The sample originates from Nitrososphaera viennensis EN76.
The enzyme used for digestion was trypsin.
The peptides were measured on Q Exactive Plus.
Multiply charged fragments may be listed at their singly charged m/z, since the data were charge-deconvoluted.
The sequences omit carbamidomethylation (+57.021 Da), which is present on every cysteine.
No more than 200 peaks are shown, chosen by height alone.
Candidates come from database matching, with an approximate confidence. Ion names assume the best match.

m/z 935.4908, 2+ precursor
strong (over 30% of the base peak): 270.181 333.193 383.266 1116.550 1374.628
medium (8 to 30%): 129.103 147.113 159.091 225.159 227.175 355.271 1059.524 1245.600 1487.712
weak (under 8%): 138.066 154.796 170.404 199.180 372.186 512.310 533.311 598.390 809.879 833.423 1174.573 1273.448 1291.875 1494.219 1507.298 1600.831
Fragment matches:
- y1 +K, 147.113
- y2 +W, 333.193
- y4 +SI, 533.311
- y6 +HY, 833.423
- y8 +PE, 1059.524
- y9 +G, 1116.550
- y10 +E, 1245.600
- y11 +E, 1374.628
- y12 +L, 1487.712
- b3 +GVI, 270.181
- b4 +L, 383.266
- a2, 129.103
- a4, 355.271
- int(IL-CO), 199.180
- int(IL), 227.175
- immonium W, 159.091
Sequence: GVILLEEGPEHYSIWK
Reliability: 0.99
Mods: none
Molecular formula: C88H132N20O25
Mass error: -0.1 ppm
Explained intensity: 85%
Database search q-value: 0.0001
Protein: O-methyltransferase, family 2 (NVIE_023730, A0A060HMC5)
Order taken from the database: G1-I3, P9-E10, H11-Y12, S13-I14